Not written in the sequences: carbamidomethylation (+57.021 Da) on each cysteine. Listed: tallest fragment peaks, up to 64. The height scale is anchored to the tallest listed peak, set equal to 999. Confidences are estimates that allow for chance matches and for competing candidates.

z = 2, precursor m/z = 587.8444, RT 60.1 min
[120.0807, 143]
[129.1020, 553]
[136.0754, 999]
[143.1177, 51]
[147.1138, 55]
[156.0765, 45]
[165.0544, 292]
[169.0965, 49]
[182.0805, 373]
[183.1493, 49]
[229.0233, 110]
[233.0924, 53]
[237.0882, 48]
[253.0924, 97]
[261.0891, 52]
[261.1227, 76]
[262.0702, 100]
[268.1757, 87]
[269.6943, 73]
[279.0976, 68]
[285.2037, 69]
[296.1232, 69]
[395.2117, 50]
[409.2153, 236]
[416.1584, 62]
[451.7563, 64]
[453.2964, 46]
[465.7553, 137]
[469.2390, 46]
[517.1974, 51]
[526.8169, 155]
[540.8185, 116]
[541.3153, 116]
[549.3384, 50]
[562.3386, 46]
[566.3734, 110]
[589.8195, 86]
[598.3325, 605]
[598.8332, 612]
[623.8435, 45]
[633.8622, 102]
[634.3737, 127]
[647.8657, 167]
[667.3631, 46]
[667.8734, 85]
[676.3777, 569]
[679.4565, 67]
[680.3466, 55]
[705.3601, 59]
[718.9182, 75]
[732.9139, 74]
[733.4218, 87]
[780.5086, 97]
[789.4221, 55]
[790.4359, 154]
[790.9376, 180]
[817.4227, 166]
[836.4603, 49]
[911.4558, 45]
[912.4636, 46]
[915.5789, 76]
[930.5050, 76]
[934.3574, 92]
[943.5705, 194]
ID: KPIPDEHLIL
Match probability: 85%
PTMs: none
Formula: C55H91N13O15
Calculated mass: 1173.6758 Da
Matched intensity: 8%
Backbone bonds with an ion: 3 of 9
Taxon: Homo sapiens
Order not shown by the fragments: K1-I3, P4-H7
Annotation: 409.2153 (b7^2) | 817.4227 (b7) | 465.7553 (b8^2) | 930.5050 (b8) | 789.4221 (a7) | 836.4603 (y7)

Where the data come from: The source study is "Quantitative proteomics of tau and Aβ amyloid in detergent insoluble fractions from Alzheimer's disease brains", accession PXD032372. Source species: Homo sapiens. The sample: material: frontal cortex; clinical group: Alzheimer's disease. The proteins underwent Lys-N digestion. Fragmentation was carried out by HCD, with Orbitrap Eclipse as the instrument.